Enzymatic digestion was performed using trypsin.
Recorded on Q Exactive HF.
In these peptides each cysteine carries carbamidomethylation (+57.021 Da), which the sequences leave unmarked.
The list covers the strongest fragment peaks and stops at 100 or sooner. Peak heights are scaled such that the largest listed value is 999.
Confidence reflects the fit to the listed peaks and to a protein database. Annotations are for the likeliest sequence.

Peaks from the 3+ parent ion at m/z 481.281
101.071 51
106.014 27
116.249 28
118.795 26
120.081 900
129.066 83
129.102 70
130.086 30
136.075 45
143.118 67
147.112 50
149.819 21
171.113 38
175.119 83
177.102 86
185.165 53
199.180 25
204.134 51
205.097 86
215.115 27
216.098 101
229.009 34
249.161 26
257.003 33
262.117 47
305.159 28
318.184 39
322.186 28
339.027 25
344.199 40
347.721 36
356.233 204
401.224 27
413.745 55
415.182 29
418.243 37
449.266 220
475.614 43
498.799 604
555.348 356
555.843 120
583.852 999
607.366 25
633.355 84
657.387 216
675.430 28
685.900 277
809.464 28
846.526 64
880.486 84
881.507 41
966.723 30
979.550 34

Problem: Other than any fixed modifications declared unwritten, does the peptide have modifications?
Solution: No modification to report.

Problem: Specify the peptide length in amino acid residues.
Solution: Length: 14 residues.

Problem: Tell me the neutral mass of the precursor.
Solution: 1440.821 Da; that is (m/z − 1.00728) times 3.

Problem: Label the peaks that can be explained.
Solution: a2 (101.071), imm(F) (120.081), b2 (129.066), int GL-CO (143.118), int GL (171.113), y1 (175.119), int GF-CO (177.102), int GF (205.097), y2-NH3 (215.115), int GFG (262.117), y6-NH3++ (347.721), y6++ (356.233), y7++ (413.745), y8++ (449.266), y9++ (498.799), y10++ (555.348), y11++ (583.852), y12++ (657.387), y13++ (685.900), y7-NH3 (809.464), y8-NH3 (880.486)

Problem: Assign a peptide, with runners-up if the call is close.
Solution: AGFGLVADRPLIGR
Certainty: very strong, 99%

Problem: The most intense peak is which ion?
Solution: What appears at m/z 583.852 is y11++, namely the last 11 residues (GLVADRPLIGR), charge 2+.

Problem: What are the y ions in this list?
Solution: y1, y6, y7, y8, y9, y10, y11, y12 and y13.

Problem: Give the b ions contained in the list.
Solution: b2.